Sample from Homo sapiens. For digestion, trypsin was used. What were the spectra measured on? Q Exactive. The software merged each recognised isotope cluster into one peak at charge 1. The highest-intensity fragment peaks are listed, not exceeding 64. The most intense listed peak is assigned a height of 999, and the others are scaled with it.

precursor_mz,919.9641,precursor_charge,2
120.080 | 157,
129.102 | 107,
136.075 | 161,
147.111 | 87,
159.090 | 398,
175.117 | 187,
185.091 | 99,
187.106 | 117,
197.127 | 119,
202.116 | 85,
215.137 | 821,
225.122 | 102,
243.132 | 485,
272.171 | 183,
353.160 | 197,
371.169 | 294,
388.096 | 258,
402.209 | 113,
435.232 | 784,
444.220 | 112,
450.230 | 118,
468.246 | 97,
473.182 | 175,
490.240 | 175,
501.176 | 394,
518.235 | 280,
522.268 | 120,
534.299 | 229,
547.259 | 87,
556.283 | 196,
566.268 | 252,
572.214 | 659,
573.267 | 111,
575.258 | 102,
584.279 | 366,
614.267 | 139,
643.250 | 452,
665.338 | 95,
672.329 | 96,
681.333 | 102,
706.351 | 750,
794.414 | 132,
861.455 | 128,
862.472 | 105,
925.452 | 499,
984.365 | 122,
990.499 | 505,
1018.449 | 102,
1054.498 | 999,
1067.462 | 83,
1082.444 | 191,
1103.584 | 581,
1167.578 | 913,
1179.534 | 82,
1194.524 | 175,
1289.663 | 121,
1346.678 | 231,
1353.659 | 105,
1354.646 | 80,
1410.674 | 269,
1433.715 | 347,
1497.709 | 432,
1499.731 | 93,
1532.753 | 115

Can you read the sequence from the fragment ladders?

At charge 2+, a precursor m/z of 919.9641 gives a neutral mass of 1837.914 Da.

y ions, from the C-terminus, starting at water plus a proton (19.018):
y1 175.117: +156.099 = R
y2 272.171: +97.054 = P
y3 435.232: +163.061 = Y
y4 534.299: +99.067 = V
y5 681.333: +147.034 = M(+15.99)
y6 794.414: +113.081 = L/I
y7 925.452: +131.038 = M
y8 1054.498: +129.046 = E
y9 1167.578: +113.080 = L/I
y10 1353.659: +186.081 = W
y11 1410.674: +57.015 = G
y12 1497.709: +87.035 = S
Step from the last y ion to MH+: 341.21 = an unread stretch

b ladder from the N-terminus, baseline proton = 1.007:
b2 243.132: +242.125 = a gap that could be E + L/I, or K + N
b(n) 672.329: +429.197 = an unread stretch

Between the cleavages of b 243.132 and y 1497.709, by the precursor mass: 99.09 = V

Putting the steps together: <242.125>VSGWLEMLM[Oxidation]VYPR. This is not a full sequence. Leu and Ile weigh the same, so both are written L.

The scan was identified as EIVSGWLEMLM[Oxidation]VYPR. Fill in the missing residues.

Gap 242.125 -> EI (242.127)
Peptide mass: 1837.911 Da (calculated).

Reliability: very high
Ions assigned:
- y1, 175.12
- y2, 272.17
- y3, 435.23
- y4, 534.30
- y5, 681.33
- y6, 794.41
- y7, 925.45
- y8, 1054.50
- y9, 1167.58
- y10, 1353.66
- y11, 1410.67
- y12, 1497.71
- b2, 243.13
- b6, 672.33
- y7-CH4SO, 861.46
- y8-CH4SO, 990.50
- y9-CH4SO, 1103.58
- y10-CH4SO, 1289.66
- y11-CH4SO, 1346.68
- y12-CH4SO, 1433.72
- b2-H2O, 225.12
- b5-H2O, 468.25
- a2, 215.14
- internal VS, 187.11
- internal SGWL, 444.22
- Imm-Y, 136.08
- Imm-W, 159.09